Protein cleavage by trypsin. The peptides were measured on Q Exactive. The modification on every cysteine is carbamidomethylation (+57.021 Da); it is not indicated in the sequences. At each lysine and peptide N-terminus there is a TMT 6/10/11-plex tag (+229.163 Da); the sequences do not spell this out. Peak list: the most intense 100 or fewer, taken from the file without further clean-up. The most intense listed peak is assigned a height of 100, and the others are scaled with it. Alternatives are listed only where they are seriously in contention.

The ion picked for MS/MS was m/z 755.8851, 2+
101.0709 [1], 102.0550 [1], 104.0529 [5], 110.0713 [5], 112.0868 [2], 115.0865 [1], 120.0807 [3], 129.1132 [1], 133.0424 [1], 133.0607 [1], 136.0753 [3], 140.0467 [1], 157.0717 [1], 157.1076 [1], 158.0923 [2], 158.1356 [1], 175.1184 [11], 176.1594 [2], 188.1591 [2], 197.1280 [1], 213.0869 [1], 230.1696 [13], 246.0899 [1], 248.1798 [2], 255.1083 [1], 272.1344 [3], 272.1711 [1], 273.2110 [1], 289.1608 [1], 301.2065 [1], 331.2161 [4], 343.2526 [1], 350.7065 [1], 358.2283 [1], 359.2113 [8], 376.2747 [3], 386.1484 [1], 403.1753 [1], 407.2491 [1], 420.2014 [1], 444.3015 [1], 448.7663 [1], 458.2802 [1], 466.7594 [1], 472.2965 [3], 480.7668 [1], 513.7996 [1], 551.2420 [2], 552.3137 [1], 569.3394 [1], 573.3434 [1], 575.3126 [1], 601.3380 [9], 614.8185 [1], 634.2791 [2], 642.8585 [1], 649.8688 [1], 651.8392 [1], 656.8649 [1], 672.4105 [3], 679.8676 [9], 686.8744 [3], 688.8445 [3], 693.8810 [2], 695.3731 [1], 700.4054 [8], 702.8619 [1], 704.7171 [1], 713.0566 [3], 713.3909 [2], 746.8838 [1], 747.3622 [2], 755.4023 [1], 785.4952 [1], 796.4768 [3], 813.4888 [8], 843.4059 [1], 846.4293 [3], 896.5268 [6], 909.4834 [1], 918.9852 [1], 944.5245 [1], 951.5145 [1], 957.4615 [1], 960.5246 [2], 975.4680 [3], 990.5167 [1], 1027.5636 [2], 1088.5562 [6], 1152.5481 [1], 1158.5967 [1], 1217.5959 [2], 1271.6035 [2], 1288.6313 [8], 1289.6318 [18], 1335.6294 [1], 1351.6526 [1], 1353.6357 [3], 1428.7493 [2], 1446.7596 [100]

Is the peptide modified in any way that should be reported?
Yes, it bears oxidation on M6.

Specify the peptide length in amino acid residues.
Number of residues: 10.

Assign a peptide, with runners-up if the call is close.
ELEVLM[Oxidation]MMNR
Probability: 0.99

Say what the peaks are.
| m/z | ion |
|---|---|
| 102.0550 | imm(E) |
| 104.0529 | imm(M) |
| 112.0868 | imm(R-NH3) |
| 129.1132 | imm(R) |
| 157.1076 | y1-H2O |
| 158.0923 | y1-NH3 |
| 175.1184 | y1 |
| 230.1696 | cleaved tag |
| 272.1344 | y2-NH3 |
| 289.1608 | y2 |
| 331.2161 | a1 |
| 359.2113 | b1 |
| 403.1753 | y3-NH3 |
| 420.2014 | y3 |
| 444.3015 | a2 |
| 472.2965 | b2 |
| 551.2420 | y4 |
| 573.3434 | a3 |
| 601.3380 | b3 |
| 634.2791 | y5-CH4SO |
| 672.4105 | a4 |
| 700.4054 | b4 |
| 746.8838 | precursor-H2O^2 |
| 747.3622 | precursor-NH3^2 |
| 785.4952 | a5 |
| 813.4888 | b5 |
| 846.4293 | y7-CH4SO |
| 896.5268 | b6-CH4SO |
| 960.5246 | b6 |
| 975.4680 | y8-CH4SO |
| 1027.5636 | b7-CH4SO |
| 1088.5562 | y9-CH4SO |
| 1152.5481 | y9 |

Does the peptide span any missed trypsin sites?
No missed cleavages.

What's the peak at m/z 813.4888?
The m/z 813.4888 peak is b5, meaning the first 5 residues (ELEVL), charge 1+.